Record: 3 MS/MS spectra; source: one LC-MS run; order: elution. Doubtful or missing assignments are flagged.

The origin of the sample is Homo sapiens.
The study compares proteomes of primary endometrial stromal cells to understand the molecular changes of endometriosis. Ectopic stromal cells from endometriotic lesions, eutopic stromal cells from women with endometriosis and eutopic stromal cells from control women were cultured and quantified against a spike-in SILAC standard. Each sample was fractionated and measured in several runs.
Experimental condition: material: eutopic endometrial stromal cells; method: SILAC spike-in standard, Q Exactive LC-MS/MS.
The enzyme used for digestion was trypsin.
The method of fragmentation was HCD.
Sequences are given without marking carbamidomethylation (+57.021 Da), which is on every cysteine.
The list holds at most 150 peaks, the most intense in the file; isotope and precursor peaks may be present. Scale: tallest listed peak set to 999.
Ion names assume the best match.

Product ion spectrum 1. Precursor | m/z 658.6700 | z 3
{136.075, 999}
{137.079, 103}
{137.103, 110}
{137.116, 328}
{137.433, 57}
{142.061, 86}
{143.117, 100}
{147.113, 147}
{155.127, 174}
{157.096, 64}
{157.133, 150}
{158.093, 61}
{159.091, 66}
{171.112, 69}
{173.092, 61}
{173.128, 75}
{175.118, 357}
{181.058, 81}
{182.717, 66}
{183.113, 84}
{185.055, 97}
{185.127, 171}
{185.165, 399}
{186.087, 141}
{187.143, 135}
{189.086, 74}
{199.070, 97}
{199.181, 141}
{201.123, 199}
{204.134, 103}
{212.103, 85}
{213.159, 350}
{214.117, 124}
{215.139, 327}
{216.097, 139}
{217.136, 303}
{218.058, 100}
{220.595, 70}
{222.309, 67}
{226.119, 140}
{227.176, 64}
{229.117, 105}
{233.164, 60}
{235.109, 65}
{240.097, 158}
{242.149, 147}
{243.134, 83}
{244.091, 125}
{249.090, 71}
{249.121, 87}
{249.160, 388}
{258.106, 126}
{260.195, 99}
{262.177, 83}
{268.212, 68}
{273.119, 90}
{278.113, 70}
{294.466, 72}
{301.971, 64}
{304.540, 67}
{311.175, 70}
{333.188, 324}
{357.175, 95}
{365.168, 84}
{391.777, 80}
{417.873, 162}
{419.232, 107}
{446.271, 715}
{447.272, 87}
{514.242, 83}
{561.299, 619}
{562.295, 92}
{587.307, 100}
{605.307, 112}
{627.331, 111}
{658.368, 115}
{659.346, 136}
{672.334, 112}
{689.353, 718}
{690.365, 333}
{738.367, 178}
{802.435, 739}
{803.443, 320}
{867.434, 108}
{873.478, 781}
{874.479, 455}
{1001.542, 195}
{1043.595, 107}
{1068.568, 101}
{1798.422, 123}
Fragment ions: 873.478 [y8]; 802.435 [y7]; 689.353 [y6]; 446.271 [y4]; 561.299 [y5]; 874.479 [y8 isotope]; 175.118 [y1]; 215.139 [b2]; 333.188 [y3]; 803.443 [y7 isotope]; 1001.542 [y9]; 187.143 [a2]; 672.334 [y6-NH3]; 587.307 [b5]; 357.175 [int(LQD)]; 447.272 [y4 isotope]; 158.093 [y1-NH3]
Possible identities:
1. LTKEDEQQQALQDIASR via the M+1 peak (confidence 90%)

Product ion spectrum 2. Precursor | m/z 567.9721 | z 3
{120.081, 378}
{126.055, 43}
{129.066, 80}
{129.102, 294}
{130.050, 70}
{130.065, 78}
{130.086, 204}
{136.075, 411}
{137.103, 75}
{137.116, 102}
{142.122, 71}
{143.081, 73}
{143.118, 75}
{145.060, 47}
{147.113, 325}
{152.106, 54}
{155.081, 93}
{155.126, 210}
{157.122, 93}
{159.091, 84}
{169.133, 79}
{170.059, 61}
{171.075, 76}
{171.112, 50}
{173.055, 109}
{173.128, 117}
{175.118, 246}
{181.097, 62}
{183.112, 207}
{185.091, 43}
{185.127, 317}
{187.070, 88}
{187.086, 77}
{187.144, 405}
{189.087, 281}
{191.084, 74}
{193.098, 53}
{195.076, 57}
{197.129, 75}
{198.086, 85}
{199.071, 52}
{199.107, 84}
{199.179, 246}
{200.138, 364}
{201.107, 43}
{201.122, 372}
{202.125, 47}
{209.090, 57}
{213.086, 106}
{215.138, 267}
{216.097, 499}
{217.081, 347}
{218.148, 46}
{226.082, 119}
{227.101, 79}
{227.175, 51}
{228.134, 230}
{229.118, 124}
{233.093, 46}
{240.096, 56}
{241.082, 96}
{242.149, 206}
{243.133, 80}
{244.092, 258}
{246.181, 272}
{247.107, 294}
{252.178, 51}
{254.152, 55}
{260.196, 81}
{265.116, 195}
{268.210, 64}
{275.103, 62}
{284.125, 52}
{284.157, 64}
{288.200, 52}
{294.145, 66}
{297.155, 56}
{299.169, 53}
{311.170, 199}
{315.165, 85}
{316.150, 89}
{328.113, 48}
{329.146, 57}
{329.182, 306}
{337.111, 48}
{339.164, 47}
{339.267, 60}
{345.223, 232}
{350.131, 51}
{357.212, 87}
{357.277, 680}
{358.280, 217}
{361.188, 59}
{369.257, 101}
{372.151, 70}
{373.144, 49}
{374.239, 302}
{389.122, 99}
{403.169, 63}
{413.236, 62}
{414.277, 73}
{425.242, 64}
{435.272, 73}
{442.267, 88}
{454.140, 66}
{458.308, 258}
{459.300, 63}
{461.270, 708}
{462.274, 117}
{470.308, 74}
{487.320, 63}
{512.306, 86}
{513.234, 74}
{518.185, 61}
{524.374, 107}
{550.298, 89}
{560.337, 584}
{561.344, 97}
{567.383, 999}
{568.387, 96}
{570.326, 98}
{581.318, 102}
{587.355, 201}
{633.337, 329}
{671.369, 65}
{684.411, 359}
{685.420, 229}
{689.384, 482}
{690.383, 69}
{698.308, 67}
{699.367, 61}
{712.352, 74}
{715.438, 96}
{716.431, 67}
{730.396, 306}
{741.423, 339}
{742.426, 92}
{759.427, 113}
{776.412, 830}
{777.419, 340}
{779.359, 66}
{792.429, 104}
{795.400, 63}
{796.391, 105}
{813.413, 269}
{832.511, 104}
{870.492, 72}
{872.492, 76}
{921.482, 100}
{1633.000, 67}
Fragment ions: 776.412 [y7]; 461.270 [y4]; 560.337 [y5]; 689.384 [y6]; 187.144 [a2]; 777.419 [y7 isotope]; 147.113 [y1]; 329.182 [b3]; 374.239 [y3]; 129.102 [y1-H2O]; 246.181 [y2]; 813.413 [b7]; 215.138 [b2]; 130.086 [y1-NH3]; 311.170 [b3-H2O]; 462.274 [y4 isotope]; 796.391 [b7-NH3]; 570.326 [b5]; 561.344 [y5 isotope]; 316.150 [int(SEV)]; 442.267 [b4]; 357.212 [y3-NH3]; 315.165 [int(NLS)]; 197.129 [b2-H2O]; 372.151 [int(QEN)]; 690.383 [y6 isotope]; 671.369 [y6-H2O]; 425.242 [b4-NH3]; 795.400 [b7-H2O]; 699.367 [b6]; 297.155 [int(NLS-H2O)]
Possible identities:
1. LTNLQENLSEVSQVK (confidence 99%)

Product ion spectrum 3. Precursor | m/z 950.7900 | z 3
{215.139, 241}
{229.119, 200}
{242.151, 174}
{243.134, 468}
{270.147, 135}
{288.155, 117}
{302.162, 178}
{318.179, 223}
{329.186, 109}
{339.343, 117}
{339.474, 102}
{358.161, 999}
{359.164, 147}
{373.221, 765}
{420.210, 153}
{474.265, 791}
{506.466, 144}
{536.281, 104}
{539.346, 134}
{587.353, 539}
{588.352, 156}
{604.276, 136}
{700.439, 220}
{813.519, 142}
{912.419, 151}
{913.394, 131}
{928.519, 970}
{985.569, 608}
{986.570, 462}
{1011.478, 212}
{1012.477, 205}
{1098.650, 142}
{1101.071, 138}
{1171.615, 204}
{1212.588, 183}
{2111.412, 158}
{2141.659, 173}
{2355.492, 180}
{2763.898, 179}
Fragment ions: 474.265 [y4]; 373.221 [y3]; 985.569 [y9]; 587.353 [y5]; 986.570 [y9 isotope]; 700.439 [y6]; 588.352 [y5 isotope]; 1098.650 [y10]; 813.519 [y7]; 270.147 [b3-H2O]; 288.155 [b3]
Possible identities:
1. SSLQYSSPAPDGCGDQTLGDLLLTPTR via the M+1 peak (confidence 70%)
2. SSLQYSSPAPDGCGDQ(deam)TLGDLLLTPTR (confidence 10%)
3. SSLQ(deam)YSSPAPDGCGDQTLGDLLLTPTR (confidence 5%)